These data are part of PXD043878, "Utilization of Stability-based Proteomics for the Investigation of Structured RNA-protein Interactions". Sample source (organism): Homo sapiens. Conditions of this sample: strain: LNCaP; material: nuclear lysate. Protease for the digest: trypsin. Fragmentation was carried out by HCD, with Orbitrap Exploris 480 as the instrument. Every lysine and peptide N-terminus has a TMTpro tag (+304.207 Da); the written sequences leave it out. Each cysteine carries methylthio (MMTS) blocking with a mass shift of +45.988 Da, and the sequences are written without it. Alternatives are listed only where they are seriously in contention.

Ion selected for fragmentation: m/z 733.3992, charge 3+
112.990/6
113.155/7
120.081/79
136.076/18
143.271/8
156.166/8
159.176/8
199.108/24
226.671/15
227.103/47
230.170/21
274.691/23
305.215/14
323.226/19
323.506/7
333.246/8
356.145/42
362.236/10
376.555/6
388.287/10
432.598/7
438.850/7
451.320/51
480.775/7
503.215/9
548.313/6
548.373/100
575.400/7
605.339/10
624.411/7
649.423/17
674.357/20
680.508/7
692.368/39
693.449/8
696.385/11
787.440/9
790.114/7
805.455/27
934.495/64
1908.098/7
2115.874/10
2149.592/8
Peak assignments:
y2 548.373
F immonium 120.081
b6 934.495
y1 451.320
EP internal 227.103
EPE internal 356.145
b4 692.368
b5 805.455
TP internal 199.108
y2 2+ 274.691
b4-H2O 674.357
y3 649.423
whole tag 305.215
b3 605.339
b1 362.236
PEEF internal 503.215
b5-H2O 787.440
b2 548.313
Sequence: GWGSIEPEEFLTPK
Confidence in the match: secure, 99%
Not ruled out: none in contention
PTMs: only the fixed ones | Chemical formula: C90[13C]14H158N18[15N]4O29 | Bonds covered: 9 of 13 | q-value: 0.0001 | Source protein: Prostate-specific antigen (KLK3, P07288) | Peptide ends: one end was not made by the enzyme | Residues the ladder does not order: P7-L11